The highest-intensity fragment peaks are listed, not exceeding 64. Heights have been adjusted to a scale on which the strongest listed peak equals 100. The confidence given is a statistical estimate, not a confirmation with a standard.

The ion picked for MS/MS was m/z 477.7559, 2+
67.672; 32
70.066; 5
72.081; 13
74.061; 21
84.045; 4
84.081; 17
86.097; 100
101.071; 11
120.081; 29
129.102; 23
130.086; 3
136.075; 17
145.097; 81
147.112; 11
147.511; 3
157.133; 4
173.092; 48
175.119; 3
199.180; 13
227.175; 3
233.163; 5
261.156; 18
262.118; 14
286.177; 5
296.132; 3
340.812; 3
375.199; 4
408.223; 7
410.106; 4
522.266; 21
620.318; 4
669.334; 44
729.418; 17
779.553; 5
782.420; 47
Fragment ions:
| m/z | ion |
|---|---|
| 147.112 | y1 |
| 261.156 | y2 |
| 408.223 | y3 |
| 522.266 | y4 |
| 669.334 | y5 |
| 782.420 | y6 |
| 173.092 | b2 |
| 286.177 | b3 |
| 129.102 | y1-H2O |
| 130.086 | y1-NH3 |
| 74.061 | a1 |
| 145.097 | a2 |
| 262.118 | int FN |
| 375.199 | int IFN |
| 84.081 | immonium K-NH3 |
| 86.097 | immonium L/I |
| 120.081 | immonium F |
Peptide call: TAIFNFNK (confident, 99%)
Modifications: none | Formula: C45H67N11O12 | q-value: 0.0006 | Residues whose order the peaks leave open: T1-A2

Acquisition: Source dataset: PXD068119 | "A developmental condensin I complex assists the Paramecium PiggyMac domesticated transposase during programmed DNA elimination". In terms of species, the sample is from Paramecium tetraurelia. Proteins were cut into peptides with trypsin. Measured on timsTOF Pro 2.